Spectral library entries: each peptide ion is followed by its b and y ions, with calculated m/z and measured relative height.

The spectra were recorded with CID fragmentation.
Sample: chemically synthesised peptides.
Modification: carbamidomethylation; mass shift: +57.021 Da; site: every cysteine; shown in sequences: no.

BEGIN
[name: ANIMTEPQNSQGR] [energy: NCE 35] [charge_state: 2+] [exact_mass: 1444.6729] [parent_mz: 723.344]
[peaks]
232.140, 2% <y2>
299.171, 8% <b3>
345.170, 1% <y6 2+>
360.199, 2% <y3>
393.696, 1% <y7 2+>
430.212, 5% <b4>
447.231, 5% <y4>
458.218, 1% <y8 2+>
508.741, 1% <y9 2+>
531.260, 7% <b5>
561.274, 4% <y5>
574.262, 5% <y10 2+>
630.804, 14% <y11 2+>
660.302, 29% <b6>
687.825, 3% <y12 2+>
689.333, 2% <y6>
757.355, 1% <b7>
786.385, 100% <y7>
885.413, 2% <b8>
915.428, 25% <y8>
999.456, 4% <b9>
1016.476, 33% <y9>
1086.488, 3% <b10>
1147.516, 14% <y10>
1214.547, 3% <b11>
1260.600, 1% <y11>
1271.568, 2% <b12>
END

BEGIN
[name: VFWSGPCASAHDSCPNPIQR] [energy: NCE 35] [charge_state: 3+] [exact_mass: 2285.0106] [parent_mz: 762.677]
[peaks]
247.144, 4% <b2>
257.161, 1% <y4 2+>
303.178, 1% <y2>
314.182, 1% <y5 2+>
362.709, 2% <y6 2+>
416.262, 1% <y3>
433.223, 5% <b3>
442.724, 1% <y7 2+>
486.240, 2% <y8 2+>
513.314, 5% <y4>
520.255, 6% <b4>
577.277, 4% <b5>
600.766, 1% <b11 2+>
612.283, 3% <y10 2+>
627.357, 2% <y5>
647.802, 3% <y11 2+>
658.280, 5% <b12 2+>
674.330, 1% <b6>
691.318, 8% <y12 2+>
724.410, 15% <y6>
726.836, 8% <y13 2+>
781.811, 6% <b14 2+>
830.338, 1% <b15 2+>
834.360, 1% <b7>
855.378, 67% <y15 2+>
883.888, 68% <y16 2+>
884.441, 68% <y7>
887.359, 4% <b16 2+>
905.397, 2% <b8>
927.404, 71% <y17 2+>
971.473, 4% <y8>
992.427, 1% <b18 2+>
992.429, 1% <b9>
1020.444, 100% <y18 2+>
1056.457, 4% <b19 2+>
1063.467, 1% <b10>
1086.500, 1% <y9>
1093.978, 2% <y19 2+>
1200.526, 1% <b11>
1223.559, 1% <y10>
1294.596, 1% <y11>
1315.552, 1% <b12>
1402.584, 1% <b13>
1562.615, 1% <b14>
1709.748, 1% <y15>
END

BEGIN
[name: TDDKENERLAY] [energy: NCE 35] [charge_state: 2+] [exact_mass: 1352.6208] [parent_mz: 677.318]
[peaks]
182.081, 1% <y1>
217.082, 2% <b2>
253.118, 1% <y2>
295.127, 1% <b5 2+>
326.177, 1% <y5 2+>
332.109, 3% <b3>
352.148, 1% <b6 2+>
366.202, 1% <y3>
383.198, 1% <y6 2+>
416.670, 1% <b7 2+>
460.204, 2% <b4>
494.720, 7% <b8 2+>
511.767, 26% <y8 2+>
522.303, 13% <y4>
551.262, 8% <b9 2+>
569.280, 100% <y9 2+>
586.781, 35% <b10 2+>
589.246, 7% <b5>
626.794, 5% <y10 2+>
651.346, 7% <y5>
703.289, 2% <b6>
765.389, 27% <y6>
832.332, 3% <b7>
894.432, 33% <y7>
988.433, 4% <b8>
1022.527, 3% <y8>
1101.517, 1% <b9>
1137.553, 2% <y9>
1172.554, 1% <b10>
1252.580, 1% <y10>
END

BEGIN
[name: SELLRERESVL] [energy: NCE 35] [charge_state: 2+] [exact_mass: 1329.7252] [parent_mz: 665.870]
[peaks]
217.082, 8% <b2>
231.170, 1% <y2>
300.179, 1% <b5 2+>
302.177, 1% <y5 2+>
318.202, 1% <y3>
330.166, 8% <b3>
442.751, 16% <b7 2+>
443.250, 16% <b4>
444.749, 2% <y7 2+>
447.245, 1% <y4>
501.291, 14% <y8 2+>
507.272, 27% <b8 2+>
550.788, 16% <b9 2+>
557.833, 100% <y9 2+>
599.351, 9% <b5>
600.323, 27% <b10 2+>
603.346, 24% <y5>
622.354, 3% <y10 2+>
728.394, 17% <b6>
732.389, 13% <y6>
884.495, 1% <b7>
888.490, 2% <y7>
1001.574, 1% <y8>
1013.537, 1% <b8>
1100.569, 1% <b9>
1114.658, 1% <y9>
END

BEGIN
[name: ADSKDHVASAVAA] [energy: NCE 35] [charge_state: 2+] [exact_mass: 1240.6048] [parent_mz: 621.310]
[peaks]
187.071, 1% <b2>
260.160, 1% <y3>
274.103, 1% <b3>
331.198, 1% <y4>
363.201, 1% <y8 2+>
377.180, 1% <b7 2+>
402.198, 1% <b4>
412.698, 2% <b8 2+>
418.230, 3% <y5>
420.714, 1% <y9 2+>
456.215, 3% <b9 2+>
484.762, 3% <y10 2+>
489.267, 4% <y6>
491.733, 22% <b10 2+>
517.225, 3% <b5>
528.278, 31% <y11 2+>
541.267, 71% <b11 2+>
576.786, 100% <b12 2+>
585.791, 13% <y12 2+>
588.335, 8% <y7>
654.284, 3% <b6>
725.394, 4% <y8>
753.353, 12% <b7>
824.390, 9% <b8>
840.421, 4% <y9>
911.422, 3% <b9>
968.516, 2% <y10>
982.459, 7% <b10>
1055.548, 1% <y11>
1081.527, 5% <b11>
END

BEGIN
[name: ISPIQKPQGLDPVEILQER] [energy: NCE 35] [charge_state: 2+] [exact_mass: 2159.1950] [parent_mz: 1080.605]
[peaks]
411.260, 1% <b4>
432.220, 2% <y3>
475.277, 1% <b9 2+>
531.819, 1% <b10 2+>
539.319, 5% <b5>
545.304, 4% <y4>
589.332, 1% <b11 2+>
606.335, 1% <y10 2+>
658.388, 6% <y5>
667.414, 5% <b6>
687.393, 1% <b13 2+>
747.402, 4% <y13 2+>
751.914, 1% <b14 2+>
764.466, 2% <b7>
787.431, 5% <y6>
808.456, 1% <b15 2+>
811.449, 11% <y14 2+>
875.478, 6% <y15 2+>
886.499, 1% <y7>
892.525, 3% <b8>
949.547, 4% <b9>
980.547, 55% <y17 2+>
983.552, 96% <y8>
993.549, 1% <b18 2+>
1024.063, 5% <y18 2+>
1062.631, 21% <b10>
1098.579, 9% <y9>
1177.658, 45% <b11>
1211.663, 3% <y10>
1268.684, 8% <y11>
1274.710, 1% <b12>
1373.779, 2% <b13>
1396.743, 2% <y12>
1493.796, 100% <y13>
1502.821, 2% <b14>
1615.905, 2% <b15>
1621.891, 5% <y14>
1728.990, 2% <b16>
1749.949, 1% <y15>
1857.048, 1% <b17>
1863.033, 1% <y16>
1986.091, 3% <b18>
END

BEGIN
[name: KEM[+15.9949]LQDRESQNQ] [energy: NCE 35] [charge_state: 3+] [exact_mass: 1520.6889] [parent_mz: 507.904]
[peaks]
147.076, 4% <y1>
203.094, 1% <b3 2+>
258.145, 7% <b2>
261.119, 5% <y2>
323.665, 4% <b5 2+>
381.179, 1% <b6 2+>
381.180, 1% <y6 2+>
389.178, 3% <y3>
405.180, 2% <b3>
438.694, 1% <y7 2+>
476.210, 3% <y4>
502.723, 6% <y8 2+>
518.264, 2% <b4>
523.750, 12% <b8 2+>
559.265, 5% <y9 2+>
567.266, 16% <b9 2+>
605.253, 2% <y5>
631.296, 79% <b10 2+>
646.323, 1% <b5>
688.317, 100% <b11 2+>
697.304, 51% <y11 2+>
761.350, 1% <b6>
761.354, 1% <y6>
876.381, 1% <y7>
1004.439, 1% <y8>
END